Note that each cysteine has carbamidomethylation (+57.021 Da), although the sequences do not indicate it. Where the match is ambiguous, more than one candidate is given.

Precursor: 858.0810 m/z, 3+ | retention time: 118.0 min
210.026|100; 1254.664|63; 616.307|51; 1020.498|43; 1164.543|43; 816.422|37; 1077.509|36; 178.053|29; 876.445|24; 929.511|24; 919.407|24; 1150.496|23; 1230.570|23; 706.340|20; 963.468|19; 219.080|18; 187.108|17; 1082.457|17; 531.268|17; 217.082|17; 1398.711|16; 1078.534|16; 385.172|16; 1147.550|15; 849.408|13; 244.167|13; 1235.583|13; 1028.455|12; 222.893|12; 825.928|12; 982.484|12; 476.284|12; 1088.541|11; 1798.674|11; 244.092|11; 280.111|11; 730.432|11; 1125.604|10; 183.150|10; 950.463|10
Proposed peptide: ISSEDLKTGVCFASGGSGIDDLTSR 90%
PTMs: only the fixed ones
Formula: C106H174N30O42S
Theoretical neutral mass: 2571.2123 Da
Share of listed intensity explained: 27%
Observed mass: 2571.221 Da
Stretches of unproven order: I1-E4, D5-F12, G18-I19, L22-R25
Assigned peaks:
- 1020.50: y_10
- 1164.54: y_12
- 1077.51: y_11
- 876.45: y_8
- 706.34: y_6
- 963.47: y_9
- 1078.53: y_21^2+
- 1147.55: b_23-17^2+
- 1235.58: y_13
- 476.28: y_4

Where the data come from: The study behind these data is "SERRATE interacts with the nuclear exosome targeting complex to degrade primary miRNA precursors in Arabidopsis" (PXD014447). The sample was prepared from Arabidopsis thaliana. Flowers ground in liquid nitrogen, lysed, anti-GFP or anti-FLAG magnetic microbead IP (μMACS), elution, trypsin digestion; nanoLC-MS/MS on EASY-nanoLC-1000 with Q Exactive Plus; Mascot/Proline, spectral counting. enzyme=trypsin.